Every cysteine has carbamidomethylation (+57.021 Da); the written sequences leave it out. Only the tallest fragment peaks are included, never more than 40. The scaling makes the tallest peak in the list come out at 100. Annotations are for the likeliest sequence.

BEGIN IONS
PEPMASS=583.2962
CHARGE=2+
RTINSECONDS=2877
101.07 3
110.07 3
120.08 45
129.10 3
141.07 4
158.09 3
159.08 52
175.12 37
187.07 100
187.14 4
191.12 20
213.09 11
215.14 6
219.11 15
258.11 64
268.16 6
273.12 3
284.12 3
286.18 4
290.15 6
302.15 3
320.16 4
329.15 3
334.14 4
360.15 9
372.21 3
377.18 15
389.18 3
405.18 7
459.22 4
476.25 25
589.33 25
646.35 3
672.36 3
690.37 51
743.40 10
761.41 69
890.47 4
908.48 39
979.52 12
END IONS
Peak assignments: {"175.12": "y1", "290.15": "y2", "377.18": "y3", "476.25": "y4", "589.33": "y5", "690.37": "y6", "761.41": "y7", "908.48": "y8", "979.52": "y9", "187.07": "b2", "258.11": "b3", "405.18": "b4", "158.09": "y1-NH3", "273.12": "y2-NH3", "360.15": "y3-NH3", "459.22": "y4-NH3", "743.40": "y7-H2O", "372.21": "y7-H2O 2+", "890.47": "y8-H2O", "159.08": "a2", "187.14": "int TL-CO", "191.12": "int AF-CO", "215.14": "int TL", "219.11": "int AF", "268.16": "int ATL-H2O", "286.18": "int ATL", "302.15": "int FAT-H2O", "320.16": "int FAT", "120.08": "immonium F"}
Best candidate: DAAFATLVSDR, probability 99%
Monoisotopic mass: 1164.5775 Da
Mass error: +0.3 ppm
Intensity explained: 94%
Backbone bonds with an ion: 9 of 10
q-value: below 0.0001
From protein: Nuclear pore complex protein Nup85 (NUP85, Q9BW27)
Protein's organism: Homo sapiens
Neutral mass: 1164.578 Da
Order not fixed by the main ion series: D1-A2

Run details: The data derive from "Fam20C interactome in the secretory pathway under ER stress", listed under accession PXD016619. Taxon: Homo sapiens. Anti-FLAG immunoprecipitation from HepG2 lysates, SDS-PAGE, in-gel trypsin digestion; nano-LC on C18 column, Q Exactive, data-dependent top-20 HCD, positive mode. Sample conditions: strain: HepG2; material: cells; genotype: FLAG-tagged Fam20C overexpression; extract: anti-FLAG immunoprecipitation, in-gel digest. The sample was digested using trypsin. Fragmentation: HCD; instrument: Q Exactive.